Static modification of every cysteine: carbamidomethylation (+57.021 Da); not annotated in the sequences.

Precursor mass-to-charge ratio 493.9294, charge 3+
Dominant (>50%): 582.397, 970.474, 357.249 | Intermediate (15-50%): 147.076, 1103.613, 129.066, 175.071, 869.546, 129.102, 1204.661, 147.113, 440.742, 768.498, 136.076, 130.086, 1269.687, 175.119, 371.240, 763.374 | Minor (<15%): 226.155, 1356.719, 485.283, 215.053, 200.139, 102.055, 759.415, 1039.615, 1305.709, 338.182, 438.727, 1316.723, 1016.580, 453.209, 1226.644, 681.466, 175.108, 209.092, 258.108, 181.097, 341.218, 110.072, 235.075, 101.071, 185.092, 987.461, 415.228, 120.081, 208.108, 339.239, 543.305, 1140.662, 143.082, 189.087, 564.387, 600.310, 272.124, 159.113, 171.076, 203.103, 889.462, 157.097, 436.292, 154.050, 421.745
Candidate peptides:
* SSTTSM(+15.99)TSVPKPLK [99%]
Formula: C62H110N16O23S; Precursor mass error: +0.9 ppm; Share of listed intensity explained: 55%; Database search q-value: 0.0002; From protein: 26S proteasome non-ATPase regulatory subunit 2 (PSMD2, Q13200); Position in protein: 84-97; Measured neutral mass: 1478.766 Da; Order not shown by the fragments: P10-K11, P12-L13
Annotated peaks: 129.10 y1-H2O | 130.09 y1-NH3 | 147.08 a2 | 147.11 y1 | 171.08 internal-ST-H2O | 175.07 b2 | 175.11 internal-TT-CO | 185.09 internal-TT-H2O | 189.09 internal-ST | 203.10 internal-TT | 226.16 internal-PK | 235.08 internal-SM(+15.99) | 258.11 b3-H2O | 339.24 y3-H2O | 357.25 y3 | 436.29 internal-PKPL | 543.31 y10-H2O++ | 582.40 y5 | 681.47 y6 | 768.50 y7 | 869.55 y8 | 1016.58 y9 | 1039.62 y10-CH4SO | 1103.61 y10 | 1140.66 y11-CH4SO | 1204.66 y11 | 1305.71 y12

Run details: Source organism: Homo sapiens. Experimental condition: strain: HEK293; material: cell lysate pull-down (bound fraction); extract: nanotrap immunoprecipitation. Enzymatic digestion was performed using trypsin. Acquisition was done on Q Exactive HF. These are deconvoluted peaks, so an ion of higher charge, the precursor included, can appear at its 1+ m/z.